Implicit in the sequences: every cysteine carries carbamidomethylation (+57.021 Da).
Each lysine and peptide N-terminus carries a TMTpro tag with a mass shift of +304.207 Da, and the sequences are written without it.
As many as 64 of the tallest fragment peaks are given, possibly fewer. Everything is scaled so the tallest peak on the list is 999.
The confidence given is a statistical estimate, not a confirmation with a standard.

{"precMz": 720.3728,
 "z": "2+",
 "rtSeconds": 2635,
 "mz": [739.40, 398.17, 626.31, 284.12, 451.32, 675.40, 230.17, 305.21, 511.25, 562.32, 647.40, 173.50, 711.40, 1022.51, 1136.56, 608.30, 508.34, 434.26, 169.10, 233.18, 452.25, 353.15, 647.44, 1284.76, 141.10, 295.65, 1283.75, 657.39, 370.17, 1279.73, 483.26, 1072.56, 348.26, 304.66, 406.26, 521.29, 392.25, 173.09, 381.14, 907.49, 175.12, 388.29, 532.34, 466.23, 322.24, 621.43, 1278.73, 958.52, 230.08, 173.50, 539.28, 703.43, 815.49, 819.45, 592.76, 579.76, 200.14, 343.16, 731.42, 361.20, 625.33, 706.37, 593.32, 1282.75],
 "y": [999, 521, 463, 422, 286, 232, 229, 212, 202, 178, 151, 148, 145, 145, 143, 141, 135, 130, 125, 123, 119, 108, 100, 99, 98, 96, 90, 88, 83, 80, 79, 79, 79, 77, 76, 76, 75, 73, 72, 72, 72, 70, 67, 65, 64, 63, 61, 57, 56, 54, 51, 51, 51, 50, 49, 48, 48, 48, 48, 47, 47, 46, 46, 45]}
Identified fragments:
173.09,y2-H2O
284.12,int. PAD
305.21,tag ion
343.16,int. DNL
398.17,int. PADN
452.25,b1
511.25,int. PADNL
539.28,b2
562.32,b3-CH4SO
608.30,b3-H2O
626.31,b3
675.40,b4-CH4SO
711.40,a4
739.40,b4
907.49,b6
958.52,b7-CH4SO
1022.51,b7
1072.56,b8-CH4SO
1136.56,b8
Peptide matches:
- M(+15.99)SSLPADNLAT, 0.99
PTMs: oxidation on M1 | Calculated monoisotopic mass: 1438.7298 Da | Intensity explained: 53% | Backbone bonds with an ion: 7 of 10 | Protein: Pituitary adenylate cyclase-activating polypeptide type I receptor (Adcyap1r1, P32215) | Position in protein: 513-523 | Neutral mass: 1438.731 Da

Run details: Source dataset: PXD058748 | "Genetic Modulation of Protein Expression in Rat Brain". Material from Rattus norvegicus was analysed. Recorded for this sample: material: whole brain. Digestion enzyme: trypsin. Measured on Orbitrap Fusion (HCD).